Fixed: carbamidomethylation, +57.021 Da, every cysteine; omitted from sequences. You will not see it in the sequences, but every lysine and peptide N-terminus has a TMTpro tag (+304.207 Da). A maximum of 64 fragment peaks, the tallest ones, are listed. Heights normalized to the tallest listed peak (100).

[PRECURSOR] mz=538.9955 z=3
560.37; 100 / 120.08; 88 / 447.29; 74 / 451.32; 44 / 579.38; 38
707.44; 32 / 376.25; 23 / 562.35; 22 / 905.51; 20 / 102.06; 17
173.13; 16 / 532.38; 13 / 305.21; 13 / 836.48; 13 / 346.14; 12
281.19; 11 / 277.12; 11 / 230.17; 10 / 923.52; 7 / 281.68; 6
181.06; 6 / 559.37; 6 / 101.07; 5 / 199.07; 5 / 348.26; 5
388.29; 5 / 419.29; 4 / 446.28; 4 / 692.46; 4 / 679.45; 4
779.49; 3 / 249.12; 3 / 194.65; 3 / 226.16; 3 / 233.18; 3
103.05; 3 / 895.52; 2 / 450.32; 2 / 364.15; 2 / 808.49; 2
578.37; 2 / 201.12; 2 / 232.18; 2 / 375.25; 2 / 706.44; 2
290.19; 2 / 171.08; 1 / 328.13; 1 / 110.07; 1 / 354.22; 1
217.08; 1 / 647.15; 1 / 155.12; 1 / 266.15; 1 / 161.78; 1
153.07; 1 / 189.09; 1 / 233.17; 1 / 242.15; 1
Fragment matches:
451.32 → y1 +K
226.16 → y1++
579.38 → y2 +Q
290.19 → y2++
692.46 → y3 +I
779.49 → y4 +S
376.25 → b1 +A
447.29 → b2 +A
560.37 → b3 +I
707.44 → b4 +F
836.48 → b5 +E
923.52 → b6 +S
562.35 → y2-NH3
281.68 → y2-NH3++
905.51 → b6-H2O
348.26 → a1
419.29 → a2
532.38 → a3
679.45 → a4
808.49 → a5
895.52 → a6
173.13 → internal SI-CO
189.09 → internal ES-CO
199.07 → internal ES-H2O
201.12 → internal SI
217.08 → internal ES
242.15 → internal IQ
249.12 → internal FE-CO
277.12 → internal FE
346.14 → internal FES-H2O
364.15 → internal FES
101.07 → immonium Q
102.06 → immonium E
120.08 → immonium F
305.21 → cleaved tag
Possible identities: {"AAIFESIQK": "65%", "AALFESIQK": "30%"}
I/L variants: identical fragment masses.
Neutral mass: 1613.965 Da

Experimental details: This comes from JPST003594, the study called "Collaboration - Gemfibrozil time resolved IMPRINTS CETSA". organism=Homo sapiens. Time-resolved IMPRINTS-CETSA (thermal shift proteomics) study of PC3 prostate cancer cells treated with 1 mM gemfibrozil, to find proteins whose thermal stability changes over time after treatment. DMSO control and four treatment times (30 min, 2 h, 6 h, 12 h) in three biological replicates were TMT16-multiplexed per heating temperature and fractionated before LC-MS. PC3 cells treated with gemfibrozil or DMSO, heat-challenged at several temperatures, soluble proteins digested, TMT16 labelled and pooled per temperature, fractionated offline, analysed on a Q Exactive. Sample conditions: strain: PC3; fraction: 17. Protease: trypsin. Fragmentation: HCD; instrument: Q Exactive.